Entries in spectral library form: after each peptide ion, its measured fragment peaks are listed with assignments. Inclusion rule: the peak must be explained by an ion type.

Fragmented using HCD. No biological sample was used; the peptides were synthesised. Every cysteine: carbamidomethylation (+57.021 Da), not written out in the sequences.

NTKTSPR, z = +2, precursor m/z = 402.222
(175.119,9) [y1]
(188.103,18) [a2]
(198.087,2) [b2-H2O]
(199.072,2) [b2-NH3]
(212.139,4) [int. TK-H2O]
(216.098,8) [b2]
(230.150,8) [int. TK]
(255.146,9) [y2-NH3]
(272.173,9) [y2]
(285.671,2) [y5-H2O++]
(286.164,10) [y5-NH3++]
(294.677,13) [y5++]
(326.183,2) [b3-H2O]
(336.195,9) [y6-H2O++]
(345.201,18) [y6++]
(359.204,20) [y3]
(393.217,8) [parent-H2O++]
(393.710,19) [parent-NH3++]
(442.240,6) [y4-H2O]
(460.251,100) [y4]
(570.334,2) [y5-H2O]
(571.324,3) [y5-NH3]
(588.346,55) [y5]
(689.394,9) [y6]
Match confidence: 99%